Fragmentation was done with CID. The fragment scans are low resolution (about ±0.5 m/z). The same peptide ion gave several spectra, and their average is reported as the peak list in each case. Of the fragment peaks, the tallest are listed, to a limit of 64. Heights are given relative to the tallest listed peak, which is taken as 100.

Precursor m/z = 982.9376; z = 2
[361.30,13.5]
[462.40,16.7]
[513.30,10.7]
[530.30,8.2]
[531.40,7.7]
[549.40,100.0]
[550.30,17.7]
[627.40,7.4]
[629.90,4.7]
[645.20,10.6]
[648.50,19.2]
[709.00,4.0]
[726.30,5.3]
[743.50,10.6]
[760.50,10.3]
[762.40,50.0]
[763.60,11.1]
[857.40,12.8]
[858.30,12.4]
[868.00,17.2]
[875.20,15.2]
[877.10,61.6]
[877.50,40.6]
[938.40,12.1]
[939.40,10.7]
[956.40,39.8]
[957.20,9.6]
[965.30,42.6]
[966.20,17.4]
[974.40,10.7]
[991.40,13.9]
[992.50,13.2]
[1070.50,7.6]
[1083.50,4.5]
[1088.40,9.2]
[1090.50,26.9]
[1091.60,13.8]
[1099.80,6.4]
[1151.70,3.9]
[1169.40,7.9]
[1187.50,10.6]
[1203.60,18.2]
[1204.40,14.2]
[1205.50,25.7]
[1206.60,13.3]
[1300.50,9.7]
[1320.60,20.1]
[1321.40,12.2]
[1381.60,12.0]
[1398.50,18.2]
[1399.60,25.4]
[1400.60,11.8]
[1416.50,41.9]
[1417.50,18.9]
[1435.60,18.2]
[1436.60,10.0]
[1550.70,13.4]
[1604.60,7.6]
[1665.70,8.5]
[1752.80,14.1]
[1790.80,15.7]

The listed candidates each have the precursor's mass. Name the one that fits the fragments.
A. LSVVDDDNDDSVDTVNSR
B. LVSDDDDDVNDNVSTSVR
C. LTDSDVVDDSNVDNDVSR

Answer: B
The b and y ions that match come to 7 for A, 25 for B and 3 for C.

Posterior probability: 99%
What each peak is:
549.40	y5
877.10	y16^2+
762.40	y7
1416.50	b13
877.50	y8
956.40	b9-18
1090.50	y10
1205.50	y11
1399.60	b13-17
1320.60	y12
648.50	y6
1417.50	b13 iso1
1203.60	b11
1398.50	b13-18
1435.60	y13
550.30	y5 iso1
868.00	y16-18^2+
462.40	y4
1790.80	b17
875.20	b8
1204.40	b11 iso1
1752.80	y16
991.40	y9
1091.60	y10 iso1
361.30	y3
1550.70	y14
1206.60	y11 iso1
857.40	b8-18
1321.40	y12 iso1
1400.60	b13-17 iso1
763.60	y7 iso1
1187.50	y11-18
645.20	b6
760.50	b7
1436.60	y13 iso1
1300.50	b12-17
1088.40	b10
1665.70	y15
530.30	b5
1604.60	b15
1070.50	b10-18
627.40	b6-18